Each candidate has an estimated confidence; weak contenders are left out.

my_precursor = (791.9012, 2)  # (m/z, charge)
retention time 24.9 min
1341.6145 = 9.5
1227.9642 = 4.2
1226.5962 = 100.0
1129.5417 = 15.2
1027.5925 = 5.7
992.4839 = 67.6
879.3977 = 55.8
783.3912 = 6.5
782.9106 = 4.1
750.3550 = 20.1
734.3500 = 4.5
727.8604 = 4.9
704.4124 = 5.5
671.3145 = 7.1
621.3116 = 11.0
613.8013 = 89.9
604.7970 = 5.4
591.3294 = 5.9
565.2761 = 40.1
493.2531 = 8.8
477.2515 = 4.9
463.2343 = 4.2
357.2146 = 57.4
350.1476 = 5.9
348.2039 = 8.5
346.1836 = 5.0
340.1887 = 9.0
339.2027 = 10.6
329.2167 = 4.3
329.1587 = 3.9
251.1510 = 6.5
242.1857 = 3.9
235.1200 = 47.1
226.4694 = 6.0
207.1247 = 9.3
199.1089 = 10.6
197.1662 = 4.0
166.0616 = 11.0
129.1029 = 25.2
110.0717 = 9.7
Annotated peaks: 346.1836 -> y4; 493.2531 -> y5; 621.3116 -> y6; 750.3550 -> y7; 879.3977 -> y8; 992.4839 -> y9; 1129.5417 -> y10; 565.2761 -> y10(2+); 1226.5962 -> y11; 613.8013 -> y11(2+); 1341.6145 -> y12; 671.3145 -> y12(2+); 727.8604 -> y13(2+); 242.1857 -> b2; 357.2146 -> b3; 591.3294 -> b5; 704.4124 -> b6; 329.1587 -> y4-NH3; 604.7970 -> y11-H2O(2+); 339.2027 -> b3-H2O; 340.1887 -> b3-NH3; 329.2167 -> a3; 783.3912 -> p-NH3(2+); 207.1247 -> internal-PH-CO; 235.1200 -> internal-PH; 251.1510 -> internal-HI; 348.2039 -> internal-PHI; 350.1476 -> internal-DPH; 463.2343 -> internal-LDPH; 734.3500 -> internal-PHIEEQ; 110.0717 -> immonium H
Plausible peptides:
  KLDPHIEEQFGGGR	0.99
Mods: none; Molecular formula: C69H107N21O22; Share of listed intensity explained: 89%; Bond coverage: 10 of 13; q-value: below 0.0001; Neutral mass: 1581.788 Da

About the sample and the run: The digest was prepared with trypsin. Fragmentation was carried out by HCD.